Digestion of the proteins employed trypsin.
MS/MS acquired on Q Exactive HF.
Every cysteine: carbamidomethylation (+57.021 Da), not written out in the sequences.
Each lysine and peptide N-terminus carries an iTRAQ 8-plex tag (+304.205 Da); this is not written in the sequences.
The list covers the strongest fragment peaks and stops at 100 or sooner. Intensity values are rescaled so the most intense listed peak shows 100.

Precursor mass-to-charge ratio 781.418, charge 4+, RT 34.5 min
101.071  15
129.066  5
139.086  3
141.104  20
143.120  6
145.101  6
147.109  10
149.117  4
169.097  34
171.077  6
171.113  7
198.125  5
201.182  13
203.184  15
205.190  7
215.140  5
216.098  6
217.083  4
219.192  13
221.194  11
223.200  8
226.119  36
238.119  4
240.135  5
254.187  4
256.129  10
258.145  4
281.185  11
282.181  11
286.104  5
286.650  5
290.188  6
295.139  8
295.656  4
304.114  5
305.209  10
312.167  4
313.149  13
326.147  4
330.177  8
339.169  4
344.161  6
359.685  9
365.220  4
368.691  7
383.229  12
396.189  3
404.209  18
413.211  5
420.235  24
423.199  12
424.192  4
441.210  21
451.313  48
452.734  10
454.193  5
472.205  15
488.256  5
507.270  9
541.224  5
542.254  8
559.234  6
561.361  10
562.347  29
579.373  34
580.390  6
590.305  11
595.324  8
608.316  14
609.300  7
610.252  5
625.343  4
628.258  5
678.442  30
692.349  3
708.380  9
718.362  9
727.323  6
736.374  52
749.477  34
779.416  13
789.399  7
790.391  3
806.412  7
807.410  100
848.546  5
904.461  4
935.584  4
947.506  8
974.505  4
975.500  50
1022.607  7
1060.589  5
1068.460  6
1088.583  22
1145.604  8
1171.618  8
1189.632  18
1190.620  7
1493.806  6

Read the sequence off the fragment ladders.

The 4+ precursor ion, m/z 781.418, has neutral mass 3121.643 Da.

Here is the y series, read from the C-terminus and starting from water plus a proton (19.018):
y1 451.313: +432.295 = K(+304.21)
y2 579.373: +128.060 = Q
y3 678.442: +99.069 = V
y4 749.477: +71.035 = A
y5 848.546: +99.069 = V
y6 935.584: +87.038 = S
y7 1022.607: +87.023 = S
y 1493.806: +471.199 = a gap, not read here
Subtracting the last y ion from MH+: 1628.84 = a gap, not read here

Take a proton (1.007) as the start and read the b series from the N-terminus:
b1 420.235: +419.228 = D with the terminal +304.21
b2 507.270: +87.035 = S
b3 608.316: +101.046 = T
b4 736.374: +128.058 = Q
b5 807.410: +71.036 = A
b6 904.461: +97.051 = P
b7 975.500: +71.039 = A
b8 1088.583: +113.083 = L/I
b9 1189.632: +101.049 = T

Between the cleavages of b 1189.632 and y 1493.806, by the precursor mass: 440.22 = a gap, not read here

That gives DSTQAPALT[gap 440.22][gap 471.199]SSVAVQK; these steps do not settle the rest. L stands for leucine or isoleucine, which have the same mass.

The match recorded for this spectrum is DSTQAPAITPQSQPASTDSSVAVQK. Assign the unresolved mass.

Gap 440.22 -> PQSQ (440.202)
Gap 471.199 -> PASTD (471.197)
Peptide mass: 3121.635 Da (calculated).

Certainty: almost certain, 99%
Peaks accounted for: 807.410 (b_5); 736.374 (b_4); 975.500 (b_7); 451.313 (y_1); 226.119 (internal PQ); 749.477 (y_4); 169.097 (internal AP); 579.373 (y_2); 678.442 (y_3); 562.347 (y_2-NH3); 420.235 (b_1); 1088.583 (b_8); 441.210 (internal PQSQ); 1189.632 (b_9); 101.071 (immonium Q); 608.316 (b_3); 313.149 (internal PQS); 779.416 (a_5); 383.229 (internal PAIT); 282.181 (internal PAI); 590.305 (b_3-H2O); 305.209 (tag ion); 561.361 (y_2-H2O); 256.129 (internal PAS); 718.362 (b_4-H2O); 507.270 (b_2); 708.380 (a_4); 295.139 (internal PQS-H2O); 1171.618 (b_9-H2O); 947.506 (a_7); 171.113 (internal VA); 609.300 (internal PQSQPA); 789.399 (b_5-H2O); 1022.607 (y_7); 559.234 (internal PASTDS); 1493.806 (y_12); 290.188 (y_2^2); 216.098 (internal QS); 198.125 (internal PQ-CO); 215.140 (internal IT); 240.135 (internal APA); 286.104 (internal STD-H2O); 304.114 (internal STD); 1060.589 (a_8); 848.546 (y_5); 935.584 (y_6); 238.119 (internal PAS-H2O); 217.083 (internal TD); 904.461 (b_6); 258.145 (internal SVA); 790.391 (b_5-NH3)